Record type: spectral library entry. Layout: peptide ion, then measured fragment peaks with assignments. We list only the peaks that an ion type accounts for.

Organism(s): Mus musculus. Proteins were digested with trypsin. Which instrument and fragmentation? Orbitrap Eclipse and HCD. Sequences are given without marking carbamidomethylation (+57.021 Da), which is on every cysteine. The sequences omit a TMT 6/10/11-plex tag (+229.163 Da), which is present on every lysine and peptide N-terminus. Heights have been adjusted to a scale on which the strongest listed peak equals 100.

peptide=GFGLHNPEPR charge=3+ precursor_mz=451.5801
110.071 100 imm(H)
120.081 3 imm(F)
158.093 7 y1-NH3+
175.119 26 y1+
199.108 5 internal PE-CO
212.103 3 internal NP
227.103 5 internal PE
230.170 17 cleaved tag
252.109 9 internal HN
254.161 3 y2-H2O+
255.145 29 y2-NH3+
259.197 3 a1+
272.172 80 y2+
287.192 14 b1+
371.216 3 b5++
383.204 6 y3-H2O+
401.214 3 y3+
406.265 17 a2+
428.238 3 b6++
434.260 26 b2+
463.287 12 a3+
491.282 93 b3+
498.267 31 y4+
576.371 61 a4+
595.284 7 y5-NH3+
604.365 54 b4+
612.310 12 y5+
Confidence: high, 99%

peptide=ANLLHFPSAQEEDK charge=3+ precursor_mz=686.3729
110.071 63 imm(H)
120.081 11 imm(F)
157.097 4 internal PS-CO
167.081 5 internal PS-H2O
185.092 5 internal PS
230.170 53 cleaved tag
238.118 6 internal PSA-H2O
256.129 4 internal PSA
273.212 4 a1+
301.207 6 b1+
376.275 44 y1+
389.742 15 b5++
415.250 29 b2+
491.302 11 y2+
500.339 25 a3+
528.334 71 b3+
613.423 13 a4+
620.345 13 y3+
641.418 100 b4+
731.378 3 y4-H2O+
749.387 13 y4+
750.481 8 a5+
778.476 18 b5+
859.435 4 y5-H2O+
860.422 6 y5-NH3+
877.445 6 y5+
948.483 8 y6+
1035.514 11 y7+
1132.567 18 y8+
Confidence: high, 99%

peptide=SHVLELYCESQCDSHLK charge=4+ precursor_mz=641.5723
110.071 11 imm(H)
133.043 6 imm(C(cam))
136.076 24 imm(Y)
215.139 7 internal LE-CO
216.098 4 internal SQ
227.634 12 b2++
230.170 19 cleaved tag
243.134 10 internal LE
262.086 6 internal CE-CO
277.168 22 b3++
290.081 10 internal CE
313.713 4 y3++
317.202 14 b1+
324.101 6 internal YC
333.710 15 b4++
376.276 45 y1+
377.113 5 internal CES
398.232 32 b5++
426.266 16 a2+
436.251 7 b2-H2O+
454.261 100 b2+
454.774 5 b6++
489.360 38 y2+
494.758 5 y6++
525.335 10 a3+
553.330 49 b3+
602.303 8 y8++
626.419 15 y3+
666.414 12 b4+
713.451 17 y4+
746.840 6 y10++
795.456 22 b5+
828.477 10 y5+
908.540 5 b6+
988.508 11 y6+
1203.598 5 y8+
Confidence: high, 99%

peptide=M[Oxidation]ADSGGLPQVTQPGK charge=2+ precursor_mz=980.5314
230.170 98 cleaved tag
325.187 17 internal PQV
376.276 28 y1+
377.205 6 b1+
384.244 10 b2-CH4SO+
426.234 5 internal PQVT
433.297 12 y2+
499.271 52 b3-CH4SO+
530.350 100 y3+
586.303 11 b4-CH4SO+
641.382 15 y4-NH3+
643.324 18 b5-CH4SO+
658.408 6 y4+
700.346 72 b6-CH4SO+
759.456 9 y5+
764.344 10 b6+
813.429 46 b7-CH4SO+
877.428 8 b7+
1038.540 12 b9-CH4SO+
1083.634 9 y8+
Confidence: high, 99%

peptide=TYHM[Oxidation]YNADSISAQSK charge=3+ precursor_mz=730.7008
110.071 47 imm(H)
136.076 14 imm(Y)
230.170 100 cleaved tag
303.223 8 a1+
316.174 52 b3++
331.218 31 b1+
376.276 36 y1+
389.691 18 b4++
463.307 32 y2+
466.286 18 a2+
494.281 69 b2+
528.245 5 b6++
574.340 8 y3-NH3+
591.366 12 y3+
603.345 21 a3+
631.340 42 b3+
662.403 10 y4+
714.377 10 b4-CH4SO+
749.435 20 y5+
Confidence: high, 99%

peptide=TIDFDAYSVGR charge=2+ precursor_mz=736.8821
136.076 29 imm(Y)
158.092 14 y1-NH3+
175.119 27 y1+
215.114 17 y2-NH3+
230.170 54 cleaved tag
232.140 9 y2+
235.108 9 internal AY
263.103 9 internal DF
303.223 18 a1+
304.129 7 internal AYS-H2O
314.182 8 y3-NH3+
322.140 7 internal AYS
331.218 30 b1+
378.130 10 internal DFD
418.241 9 y4+
444.302 12 b2+
449.167 7 internal DFDA
559.329 54 b3+
581.304 8 y5+
652.341 100 y6+
706.397 10 b4+
767.368 7 y7+
821.424 79 b5+
892.461 46 b6+
914.436 52 y8+
1029.463 16 y9+
1055.524 13 b7+
1124.545 14 b8-H2O+
1142.550 22 b8+
Confidence: high, 99%